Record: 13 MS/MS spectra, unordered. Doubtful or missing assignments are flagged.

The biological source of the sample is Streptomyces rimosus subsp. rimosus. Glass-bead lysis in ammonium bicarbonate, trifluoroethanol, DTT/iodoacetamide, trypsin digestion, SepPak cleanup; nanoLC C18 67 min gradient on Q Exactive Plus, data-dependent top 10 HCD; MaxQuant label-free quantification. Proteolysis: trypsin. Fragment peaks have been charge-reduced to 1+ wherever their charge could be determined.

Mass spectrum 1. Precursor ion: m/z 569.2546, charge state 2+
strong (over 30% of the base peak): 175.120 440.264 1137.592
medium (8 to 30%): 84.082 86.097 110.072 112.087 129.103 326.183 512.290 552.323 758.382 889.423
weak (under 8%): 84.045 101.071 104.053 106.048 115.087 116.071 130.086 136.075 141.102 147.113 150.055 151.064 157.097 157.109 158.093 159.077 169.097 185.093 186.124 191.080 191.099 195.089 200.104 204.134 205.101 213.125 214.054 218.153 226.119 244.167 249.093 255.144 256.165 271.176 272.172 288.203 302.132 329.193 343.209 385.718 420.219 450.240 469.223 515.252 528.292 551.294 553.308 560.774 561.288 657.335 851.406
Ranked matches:
  TM(ox)MTEQAGPR: high
Precursor mass error: -0.7 ppm; Share of listed intensity explained: 27%; Organism: Streptomyces rimosus; Observed mass: 1136.495 Da; Peptide ends: one end was not made by the enzyme
What each peak is: 84.045 = imm. E-H2O; 101.071 = imm. Q; 104.053 = imm. M; 112.087 = imm. R-NH3; 157.109 = y1-H2O; 158.093 = y1-NH3; 175.120 = y1; 185.093 = b2-CH4SO; 226.119 = internal-AGP; 249.093 = b2; 255.144 = y2-NH3; 272.172 = y2; 329.193 = y3; 528.292 = y5; 657.335 = y6; 758.382 = y7; 889.423 = y8

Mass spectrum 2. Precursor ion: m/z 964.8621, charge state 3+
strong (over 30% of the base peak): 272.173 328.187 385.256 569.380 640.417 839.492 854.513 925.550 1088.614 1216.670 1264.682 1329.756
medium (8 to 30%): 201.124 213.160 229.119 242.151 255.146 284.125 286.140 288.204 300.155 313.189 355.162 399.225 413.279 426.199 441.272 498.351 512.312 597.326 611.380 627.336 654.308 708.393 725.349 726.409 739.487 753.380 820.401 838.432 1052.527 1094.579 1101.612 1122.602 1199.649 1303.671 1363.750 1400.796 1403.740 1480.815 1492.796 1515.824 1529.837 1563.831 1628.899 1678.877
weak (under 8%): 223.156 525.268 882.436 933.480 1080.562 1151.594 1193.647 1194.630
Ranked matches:
  LVDIGLDLPADAAVEALQYADVAALLPR: high
Precursor mass error: +0.0 ppm; Share of listed intensity explained: 78%; Organism: Streptomyces rimosus; Observed mass: 2891.564 Da
What each peak is: 201.124 = internal-DI-CO; 213.160 = b2; 229.119 = internal-DI; 242.151 = internal-LQ; 255.146 = y2-NH3; 272.173 = y2; 284.125 = internal-PAD; 286.140 = internal-DIG; 300.155 = internal-AVE; 313.189 = internal-ALQ; 328.187 = b3; 355.162 = internal-PADA; 385.256 = y3; 399.225 = internal-DIGL; 413.279 = a4; 426.199 = internal-PADAA; 441.272 = b4; 525.268 = internal-PADAAV; 569.380 = y5; 611.380 = b6; 640.417 = y6; 708.393 = b7-H2O; 726.409 = b7; 739.487 = y7; 839.492 = b8; 854.513 = y8; 925.550 = y9; 1088.614 = y10; 1122.602 = b11; 1193.647 = b12; 1199.649 = y11-NH3; 1216.670 = y11; 1264.682 = b13; 1329.756 = y12; 1363.750 = b14; 1400.796 = y13; 1492.796 = b15; 1529.837 = y14; 1563.831 = b16; 1628.899 = y15

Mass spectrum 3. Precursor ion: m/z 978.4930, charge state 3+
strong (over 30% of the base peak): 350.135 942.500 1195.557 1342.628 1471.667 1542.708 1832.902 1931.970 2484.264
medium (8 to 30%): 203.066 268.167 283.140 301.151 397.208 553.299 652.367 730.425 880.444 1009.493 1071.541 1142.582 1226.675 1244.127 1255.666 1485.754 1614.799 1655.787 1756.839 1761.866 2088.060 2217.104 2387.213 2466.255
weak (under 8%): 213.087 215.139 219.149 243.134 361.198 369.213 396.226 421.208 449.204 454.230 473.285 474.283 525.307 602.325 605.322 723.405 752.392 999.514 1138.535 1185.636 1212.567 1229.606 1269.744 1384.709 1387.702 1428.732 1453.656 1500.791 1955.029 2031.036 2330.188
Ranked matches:
  SDFVPGLEGVVAFETEIAEPDKEGGALR picked at isotope +1: high
Share of listed intensity explained: 58%; Organism: Streptomyces rimosus; Observed mass: 2932.457 Da (M+1 peak)
What each peak is: 203.066 = b2; 213.087 = internal-PD; 215.139 = internal-LE-CO; 243.134 = internal-LE; 268.167 = internal-PGL; 350.135 = b3; 397.208 = internal-PGLE; 421.208 = a4; 449.204 = b4; 454.230 = internal-PGLEG; 473.285 = y5; 553.299 = internal-PGLEGV; 602.325 = y6; 730.425 = y7; 942.500 = y9; 1071.541 = y10; 1142.582 = y11; 1255.666 = y12; 1384.709 = y13; 1485.754 = y14; 1614.799 = y15; 1761.866 = y16; 1832.902 = y17; 1931.970 = y18; 2031.036 = y19; 2088.060 = y20; 2217.104 = y21; 2330.188 = y22; 2387.213 = y23; 2466.255 = y24-H2O; 2484.264 = y24

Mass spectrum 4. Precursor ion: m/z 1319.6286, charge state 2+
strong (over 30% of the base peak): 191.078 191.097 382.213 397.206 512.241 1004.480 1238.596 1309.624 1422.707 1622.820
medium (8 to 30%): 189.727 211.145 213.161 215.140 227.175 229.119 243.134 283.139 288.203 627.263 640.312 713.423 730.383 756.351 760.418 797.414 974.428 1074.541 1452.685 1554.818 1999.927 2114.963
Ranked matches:
  ELPALDDDFAQ(deam)LASEFDTLEELR: medium
  ELPALDDDFAQLASEFDTLEELR picked at isotope +1: very low
Organism: Streptomyces rimosus; Observed mass: 2637.243 Da
What each peak is for the first candidate: 211.145 = internal-LP; 215.140 = a2; 229.119 = internal-LD; 243.134 = b2; 288.203 = y2; 397.206 = internal-PALD; 627.263 = internal-PALDDD; 760.418 = y6; 1238.596 = y10; 1309.624 = y11; 1422.707 = y12; 1622.820 = y14; 1999.927 = y17; 2114.963 = y18

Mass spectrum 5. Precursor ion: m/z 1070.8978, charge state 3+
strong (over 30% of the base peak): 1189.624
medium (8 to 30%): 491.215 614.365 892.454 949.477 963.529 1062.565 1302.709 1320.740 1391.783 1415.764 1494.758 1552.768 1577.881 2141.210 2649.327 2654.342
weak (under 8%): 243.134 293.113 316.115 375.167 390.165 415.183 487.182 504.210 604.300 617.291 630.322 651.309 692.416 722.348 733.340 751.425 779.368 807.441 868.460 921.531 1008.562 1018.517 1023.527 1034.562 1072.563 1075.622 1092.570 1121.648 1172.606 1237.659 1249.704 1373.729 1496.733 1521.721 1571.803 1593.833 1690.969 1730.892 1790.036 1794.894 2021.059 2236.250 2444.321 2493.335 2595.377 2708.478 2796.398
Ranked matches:
  AEHAELAGLGLPTYELELLPEGVDLAGLYR picked at isotope +1: fairly high
Share of listed intensity explained: 49%; Organism: Streptomyces rimosus; Observed mass: 3209.672 Da (M+1 peak)
What each peak is: 243.134 = internal-EL; 293.113 = internal-YE; 491.215 = internal-PTYE; 604.300 = internal-PTYEL; 651.309 = b6; 692.416 = y6; 722.348 = b7; 733.340 = internal-PTYELE; 779.368 = b8; 807.441 = y7; 892.454 = b9; 949.477 = b10; 963.529 = y9; 1034.562 = a11; 1062.565 = b11; 1092.570 = y10; 1172.606 = y11-NH3; 1189.624 = y11; 1302.709 = y12; 1552.768 = b15; 1794.894 = b17; 2021.059 = b19

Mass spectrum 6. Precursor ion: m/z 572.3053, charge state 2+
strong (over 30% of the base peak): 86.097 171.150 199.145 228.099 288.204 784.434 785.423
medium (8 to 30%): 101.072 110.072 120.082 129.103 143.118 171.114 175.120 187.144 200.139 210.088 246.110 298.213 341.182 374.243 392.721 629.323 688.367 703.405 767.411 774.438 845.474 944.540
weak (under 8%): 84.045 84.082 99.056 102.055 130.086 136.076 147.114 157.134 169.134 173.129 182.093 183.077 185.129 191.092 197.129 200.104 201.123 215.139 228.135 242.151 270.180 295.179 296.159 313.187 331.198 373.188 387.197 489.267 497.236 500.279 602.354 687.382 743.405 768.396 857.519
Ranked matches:
  GSTLPN(deam)GLDLR: fairly high
Precursor mass error: +2.5 ppm; Share of listed intensity explained: 46%; Organism: Streptomyces rimosus; Observed mass: 1142.596 Da
What each peak is: 86.097 = imm. L/I; 143.118 = internal-GL-CO; 171.114 = internal-GL; 175.120 = y1; 187.144 = internal-TL-CO; 197.129 = internal-TL-H2O; 215.139 = internal-TL; 228.099 = b3-H2O; 246.110 = b3; 288.204 = y2; 341.182 = b4-H2O; 500.279 = y9²⁺; 688.367 = y6; 767.411 = y7-H2O; 768.396 = y7-NH3; 785.423 = y7

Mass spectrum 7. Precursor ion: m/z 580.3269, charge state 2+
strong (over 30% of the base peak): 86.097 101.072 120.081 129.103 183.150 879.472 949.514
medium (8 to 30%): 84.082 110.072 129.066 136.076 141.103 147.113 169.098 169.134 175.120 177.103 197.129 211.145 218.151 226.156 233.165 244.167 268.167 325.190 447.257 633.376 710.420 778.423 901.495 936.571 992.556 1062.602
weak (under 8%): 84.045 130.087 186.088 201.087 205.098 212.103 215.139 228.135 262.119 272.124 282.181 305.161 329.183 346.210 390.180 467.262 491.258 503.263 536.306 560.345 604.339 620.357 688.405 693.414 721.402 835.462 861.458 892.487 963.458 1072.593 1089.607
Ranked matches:
  PIGGFQLTQAK: high
Precursor mass error: -0.4 ppm; Share of listed intensity explained: 57%; Organism: Streptomyces rimosus; Observed mass: 1158.639 Da
What each peak is: 84.045 = imm. Q-NH3; 84.082 = imm. K-NH3; 86.097 = imm. L/I; 101.072 = imm. Q; 120.081 = imm. F; 129.103 = y1-H2O; 130.087 = y1-NH3; 147.113 = y1; 177.103 = internal-GF-CO; 183.150 = a2; 197.129 = internal-LT-H2O; 205.098 = internal-GF; 211.145 = b2; 215.139 = internal-LT; 218.151 = y2; 228.135 = internal-IGG; 262.119 = internal-GGF; 268.167 = b3; 325.190 = b4; 329.183 = y3-NH3; 346.210 = y3; 390.180 = internal-GGFQ; 447.257 = y4; 560.345 = y5; 688.405 = y6; 835.462 = y7; 892.487 = y8; 949.514 = y9; 1062.602 = y10

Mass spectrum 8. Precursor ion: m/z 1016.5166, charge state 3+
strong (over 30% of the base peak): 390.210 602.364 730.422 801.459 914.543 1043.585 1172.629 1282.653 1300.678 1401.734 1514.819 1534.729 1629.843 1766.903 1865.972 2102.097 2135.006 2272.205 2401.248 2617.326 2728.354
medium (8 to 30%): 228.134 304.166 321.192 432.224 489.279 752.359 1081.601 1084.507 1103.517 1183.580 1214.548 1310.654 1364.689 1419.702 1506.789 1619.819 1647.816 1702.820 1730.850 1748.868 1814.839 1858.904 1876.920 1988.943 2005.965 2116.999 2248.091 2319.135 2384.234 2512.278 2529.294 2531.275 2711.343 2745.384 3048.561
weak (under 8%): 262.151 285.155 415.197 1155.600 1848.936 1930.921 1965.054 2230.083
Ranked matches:
  MKEILN(deam)AIQAPDTTAADFAALPLPESYR: very low
  MKEILNAIQAPDTTAADFAALPLPESYR(cit): very low
  TLNAFFAERHPLTSASPSPERLADYTR: very low
  MKEILNAIQ(deam)APDTTAADFAALPLPESYR: very low
Observed mass: 3046.528 Da
What each peak is for the first candidate: 1988.943 = y19-NH3; 2005.965 = y19; 2116.999 = y20-NH3; 2230.083 = y21-NH3; 2529.294 = y24-NH3

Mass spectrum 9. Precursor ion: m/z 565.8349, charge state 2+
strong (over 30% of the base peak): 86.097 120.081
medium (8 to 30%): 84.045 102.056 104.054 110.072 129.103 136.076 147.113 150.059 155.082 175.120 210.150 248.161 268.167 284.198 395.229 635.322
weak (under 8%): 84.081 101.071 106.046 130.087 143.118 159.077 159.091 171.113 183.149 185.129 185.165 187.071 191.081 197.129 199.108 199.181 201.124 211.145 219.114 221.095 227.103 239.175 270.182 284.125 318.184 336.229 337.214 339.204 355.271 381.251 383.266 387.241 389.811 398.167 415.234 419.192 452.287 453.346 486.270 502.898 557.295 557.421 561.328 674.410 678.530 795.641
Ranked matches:
  LGLVIPGLFAM: medium
Observed mass: 1129.655 Da
What each peak is: 86.097 = imm. L/I; 104.054 = imm. M; 120.081 = imm. F; 143.118 = a2; 150.059 = y1; 171.113 = b2; 221.095 = y2; 268.167 = internal-IPG; 270.182 = internal-GLV; 284.198 = b3; 318.184 = internal-GLF; 355.271 = a4; 381.251 = internal-IPGL; 383.266 = b4; 415.234 = internal-PGLF; 486.270 = internal-PGLFA; 635.322 = y6

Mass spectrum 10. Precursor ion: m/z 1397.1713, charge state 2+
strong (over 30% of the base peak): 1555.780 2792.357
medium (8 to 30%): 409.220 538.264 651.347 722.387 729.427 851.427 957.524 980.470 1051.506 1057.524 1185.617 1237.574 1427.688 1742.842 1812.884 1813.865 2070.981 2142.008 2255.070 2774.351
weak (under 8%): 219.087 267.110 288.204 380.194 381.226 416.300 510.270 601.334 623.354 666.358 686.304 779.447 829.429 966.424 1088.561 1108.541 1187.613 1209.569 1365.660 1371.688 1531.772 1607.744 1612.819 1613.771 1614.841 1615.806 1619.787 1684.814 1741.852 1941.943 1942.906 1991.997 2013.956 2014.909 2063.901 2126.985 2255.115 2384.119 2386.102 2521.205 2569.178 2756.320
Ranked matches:
  ASLHEIAEEAGEPSWPMPMPSELRK picked at isotope +1: high
Share of listed intensity explained: 79%; Organism: Streptomyces rimosus; Observed mass: 2792.328 Da (M+1 peak)
What each peak is: 267.110 = internal-HE; 380.194 = internal-LHE; 381.226 = a4; 409.220 = b4; 416.300 = y3; 510.270 = a5; 538.264 = b5; 623.354 = a6; 651.347 = b6; 722.387 = b7; 729.427 = y6; 851.427 = b8; 957.524 = y8; 980.470 = b9; 1051.506 = b10; 1088.561 = y9; 1108.541 = b11; 1185.617 = y10; 1237.574 = b12; 1371.688 = y11; 1555.780 = y13; 1607.744 = b15; 1684.814 = y14; 1741.852 = y15; 1742.842 = y15 iso1; 1812.884 = y16; 1941.943 = y17; 2063.901 = b19; 2070.981 = y18; 2142.008 = y19; 2255.070 = y20; 2384.119 = y21; 2521.205 = y22; 2792.357 = prec

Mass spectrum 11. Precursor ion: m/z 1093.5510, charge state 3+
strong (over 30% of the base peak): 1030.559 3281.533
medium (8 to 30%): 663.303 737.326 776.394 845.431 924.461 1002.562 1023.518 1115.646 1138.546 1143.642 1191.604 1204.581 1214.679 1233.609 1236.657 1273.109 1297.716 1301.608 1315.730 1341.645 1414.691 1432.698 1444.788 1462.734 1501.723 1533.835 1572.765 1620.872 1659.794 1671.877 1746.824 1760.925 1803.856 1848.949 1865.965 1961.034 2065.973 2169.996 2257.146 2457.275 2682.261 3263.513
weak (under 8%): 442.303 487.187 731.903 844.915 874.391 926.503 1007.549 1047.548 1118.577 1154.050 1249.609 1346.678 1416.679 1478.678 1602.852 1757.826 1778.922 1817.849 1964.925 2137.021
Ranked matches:
  AAIESGEYGPGDRLPGESALATQYDVAVLTAR picked at isotope +1: low
Observed mass: 3277.631 Da (M+1 peak)
What each peak is: 845.431 = y16-H2O²⁺; 1007.549 = y9; 1118.577 = y10-NH3; 1191.604 = y23-H2O²⁺; 1236.657 = y11; 1416.679 = b14; 2457.275 = y24

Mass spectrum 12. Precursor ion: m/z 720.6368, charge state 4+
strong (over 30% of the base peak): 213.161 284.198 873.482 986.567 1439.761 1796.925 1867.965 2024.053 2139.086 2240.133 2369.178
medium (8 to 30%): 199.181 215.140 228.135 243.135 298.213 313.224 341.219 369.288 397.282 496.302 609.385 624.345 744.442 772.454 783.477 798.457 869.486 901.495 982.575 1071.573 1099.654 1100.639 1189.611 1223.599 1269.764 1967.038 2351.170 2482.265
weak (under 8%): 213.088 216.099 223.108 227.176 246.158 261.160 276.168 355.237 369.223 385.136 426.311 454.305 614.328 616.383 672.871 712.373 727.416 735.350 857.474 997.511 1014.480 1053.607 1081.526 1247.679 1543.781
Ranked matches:
  VLALLETDGVAPRPC(cam)GSAGLEYLHIAR picked at isotope +1: high
Share of listed intensity explained: 64%; Organism: Streptomyces rimosus; Observed mass: 2878.518 Da (M+1 peak)
What each peak is: 199.181 = internal-LL-CO; 213.161 = b2; 215.140 = internal-LE-CO; 216.099 = internal-GSA; 227.176 = internal-LL; 228.135 = internal-GVA; 243.135 = internal-LE; 246.158 = y2; 284.198 = b3; 298.213 = internal-LAL; 369.288 = a4; 397.282 = b4; 496.302 = y4; 609.385 = y5; 772.454 = y6; 901.495 = y7; 1543.781 = y14; 1796.925 = y16; 1867.965 = y17; 1967.038 = y18; 2024.053 = y19; 2139.086 = y20; 2240.133 = y21; 2351.170 = y22-H2O; 2369.178 = y22; 2482.265 = y23

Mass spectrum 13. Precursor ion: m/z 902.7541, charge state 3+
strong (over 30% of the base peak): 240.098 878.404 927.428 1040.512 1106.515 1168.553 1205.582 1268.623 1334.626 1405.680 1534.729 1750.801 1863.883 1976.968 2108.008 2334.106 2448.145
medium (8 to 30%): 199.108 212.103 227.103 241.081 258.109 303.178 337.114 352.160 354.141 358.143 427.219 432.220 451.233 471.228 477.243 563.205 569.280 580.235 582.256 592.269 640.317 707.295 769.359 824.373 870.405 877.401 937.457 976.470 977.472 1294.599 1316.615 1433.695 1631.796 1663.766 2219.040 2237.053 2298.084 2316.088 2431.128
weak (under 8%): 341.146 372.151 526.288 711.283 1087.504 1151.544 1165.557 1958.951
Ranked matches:
  EQNPEMIISEEHVELGTEAHEAGR picked at isotope +1: high
Share of listed intensity explained: 64%; Organism: Streptomyces rimosus; Observed mass: 2705.240 Da (M+1 peak)
What each peak is: 199.108 = internal-PE-CO; 212.103 = internal-NP; 227.103 = internal-PE; 240.098 = b2-H2O; 241.081 = b2-NH3; 258.109 = b2; 303.178 = y3; 341.146 = internal-NPE; 354.141 = b3-H2O; 358.143 = internal-PEM; 372.151 = b3; 432.220 = y4; 471.228 = internal-PEMI; 569.280 = y5; 580.235 = b5-H2O; 640.317 = y6; 711.283 = b6-H2O; 769.359 = y7; 870.405 = y8; 927.428 = y9; 1040.512 = y10; 1151.544 = y11-H2O; 1268.623 = y12; 1405.680 = y13; 1534.729 = y14; 1663.766 = y15; 1750.801 = y16; 1863.883 = y17; 1958.951 = y18-H2O; 1976.968 = y18; 2108.008 = y19; 2219.040 = y20-H2O; 2237.053 = y20; 2316.088 = y21-H2O; 2334.106 = y21; 2431.128 = y22-NH3; 2448.145 = y22